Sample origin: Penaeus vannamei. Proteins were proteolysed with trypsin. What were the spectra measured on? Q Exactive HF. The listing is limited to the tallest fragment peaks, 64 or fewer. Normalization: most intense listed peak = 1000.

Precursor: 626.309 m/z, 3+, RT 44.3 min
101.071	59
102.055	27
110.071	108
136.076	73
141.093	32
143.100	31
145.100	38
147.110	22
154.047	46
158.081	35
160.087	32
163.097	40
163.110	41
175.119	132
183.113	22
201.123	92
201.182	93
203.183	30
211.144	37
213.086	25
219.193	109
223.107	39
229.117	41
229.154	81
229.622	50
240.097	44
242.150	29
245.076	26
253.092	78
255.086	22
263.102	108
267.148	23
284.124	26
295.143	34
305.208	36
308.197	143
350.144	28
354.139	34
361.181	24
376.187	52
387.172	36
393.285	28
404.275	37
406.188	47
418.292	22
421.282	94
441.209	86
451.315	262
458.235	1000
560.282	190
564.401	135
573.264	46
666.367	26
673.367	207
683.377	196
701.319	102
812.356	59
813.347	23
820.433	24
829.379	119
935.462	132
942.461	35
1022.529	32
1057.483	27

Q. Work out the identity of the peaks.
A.
mz,ion
175.119,y1
361.181,y3
458.235,y4
229.622,y4++
573.264,y5
701.319,y6
829.379,y7
942.461,y8
1057.483,y9
253.092,b2
350.144,b3
560.282,b5
673.367,b6
820.433,b7
935.462,b8
441.209,y4-NH3
812.356,y7-NH3
406.188,y7-H2O++
201.123,int. DI-CO
211.144,int. PL
213.086,int. DP
229.117,int. DI
242.150,int. IQ
263.102,int. FD
284.124,int. PGE
308.197,int. PPL
376.187,int. LFD
421.282,int. PPLL
683.377,int. PPLLFD
101.071,immonium Q
102.055,immonium E
110.071,immonium H

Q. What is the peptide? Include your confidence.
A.
- HDPPLLFDIQQDPGER, 99%

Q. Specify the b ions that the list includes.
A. b2, b3, b5, b6, b7 and b8.

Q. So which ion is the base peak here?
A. m/z 458.235 = y4; the last 4 residues (PGER), charge 1+.

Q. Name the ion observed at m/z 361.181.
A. At m/z 361.181: y3, corresponding to the last 3 residues (GER), charge 1+.

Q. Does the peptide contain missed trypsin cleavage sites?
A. Zero missed sites.